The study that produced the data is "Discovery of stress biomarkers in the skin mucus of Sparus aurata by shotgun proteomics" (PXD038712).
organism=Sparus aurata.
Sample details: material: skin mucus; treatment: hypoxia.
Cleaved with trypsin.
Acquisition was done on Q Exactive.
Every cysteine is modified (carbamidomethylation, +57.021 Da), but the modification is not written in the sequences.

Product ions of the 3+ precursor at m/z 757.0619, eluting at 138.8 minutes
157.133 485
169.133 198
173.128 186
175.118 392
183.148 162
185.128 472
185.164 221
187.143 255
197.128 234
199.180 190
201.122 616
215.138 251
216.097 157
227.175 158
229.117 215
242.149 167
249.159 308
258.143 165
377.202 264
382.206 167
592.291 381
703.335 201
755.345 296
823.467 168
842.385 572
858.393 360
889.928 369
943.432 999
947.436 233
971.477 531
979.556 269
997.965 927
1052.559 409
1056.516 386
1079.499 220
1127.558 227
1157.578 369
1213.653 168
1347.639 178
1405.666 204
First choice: AILSGPAGGVVGYAITSYSQTEK [confident]
Modifications: none; Elemental formula: C101H161N25O34; Monoisotopic mass: 2268.1638 Da; Mass error: +0.0 ppm; Explained intensity: 38%; Cleavages seen: 10 of 22; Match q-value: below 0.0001; Measured neutral mass: 2268.164 Da; Order not shown by the fragments: A1-I2, L3-V10, S17-Y18, S19-Q20, T21-K23
Labelled peaks: 157.133 -> a(2)+; 185.128 -> b(2)+; 258.143 -> y(2)-H2O+; 377.202 -> y(3)+; 382.206 -> int(PAGGV); 592.291 -> y(5)+; 823.467 -> b(10)+; 842.385 -> y(7)+; 943.432 -> y(8)+; 979.556 -> b(12)+; 1056.516 -> y(9)+; 1127.558 -> y(10)+; 1213.653 -> b(14)+; 1347.639 -> y(12)+